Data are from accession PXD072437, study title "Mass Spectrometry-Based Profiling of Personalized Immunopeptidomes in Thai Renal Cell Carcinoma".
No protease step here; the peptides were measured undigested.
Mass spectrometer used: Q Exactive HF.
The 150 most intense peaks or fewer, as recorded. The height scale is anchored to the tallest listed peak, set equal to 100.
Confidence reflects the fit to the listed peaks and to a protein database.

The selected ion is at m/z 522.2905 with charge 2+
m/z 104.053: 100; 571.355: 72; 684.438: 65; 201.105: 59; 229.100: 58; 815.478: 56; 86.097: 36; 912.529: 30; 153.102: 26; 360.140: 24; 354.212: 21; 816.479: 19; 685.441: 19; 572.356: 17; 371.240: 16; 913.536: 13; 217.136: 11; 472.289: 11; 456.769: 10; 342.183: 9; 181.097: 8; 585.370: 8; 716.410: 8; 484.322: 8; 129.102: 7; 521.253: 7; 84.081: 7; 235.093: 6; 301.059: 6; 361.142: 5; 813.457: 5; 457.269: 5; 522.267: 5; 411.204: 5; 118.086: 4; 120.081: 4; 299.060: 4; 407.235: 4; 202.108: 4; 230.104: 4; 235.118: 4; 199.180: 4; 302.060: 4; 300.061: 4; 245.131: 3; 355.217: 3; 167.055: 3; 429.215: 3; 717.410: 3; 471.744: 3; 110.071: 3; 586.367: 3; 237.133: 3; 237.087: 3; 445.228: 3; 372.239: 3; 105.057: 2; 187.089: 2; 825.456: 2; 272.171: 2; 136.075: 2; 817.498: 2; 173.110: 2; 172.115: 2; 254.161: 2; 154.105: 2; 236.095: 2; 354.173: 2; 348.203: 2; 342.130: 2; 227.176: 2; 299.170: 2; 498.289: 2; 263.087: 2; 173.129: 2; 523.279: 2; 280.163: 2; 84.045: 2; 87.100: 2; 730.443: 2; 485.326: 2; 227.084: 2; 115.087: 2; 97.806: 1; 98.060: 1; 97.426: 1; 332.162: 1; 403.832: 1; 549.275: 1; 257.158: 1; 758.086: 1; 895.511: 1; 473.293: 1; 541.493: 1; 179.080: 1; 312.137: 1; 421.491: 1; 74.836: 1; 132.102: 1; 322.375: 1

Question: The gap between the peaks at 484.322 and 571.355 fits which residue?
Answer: Difference 87.033, in line with serine (S) (residue mass 87.032).

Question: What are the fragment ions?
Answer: 118.086 y1 +V; 371.240 y3 +PR; 484.322 y4 +I; 571.355 y5 +S; 684.438 y6 +I; 815.478 y7 +M; 912.529 y8 +P; 456.769 y8++; 229.100 b2 +MP; 360.140 b3 +M; 257.158 y2-NH3; 354.212 y3-NH3; 895.511 y8-NH3; 342.130 b3-H2O; 201.105 a2; 217.136 int. MI-CO; 245.131 int. MI; 254.161 int. PR; 332.162 int. MIS; 342.183 int. PMI; 429.215 int. PMIS; 86.097 L/I immonium; 104.053 M immonium; 87.100 L/I immonium iso1; 105.057 M immonium iso1; 202.108 a2 iso1; 230.104 b2 iso1; 355.217 y3-NH3 iso1; 361.142 b3 iso1; 457.269 y8++ iso1; 485.326 y4 iso1; 572.356 y5 iso1; 685.441 y6 iso1; 816.479 y7 iso1; 913.536 y8 iso1

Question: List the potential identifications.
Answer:
1) MPMISIPRV (prob. 0.99)

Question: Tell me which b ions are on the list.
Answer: b2 and b3.

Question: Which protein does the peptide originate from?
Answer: Phospholipid phosphatase-related protein type 5 (PLPPR5, Q32ZL2), residues 292 to 300.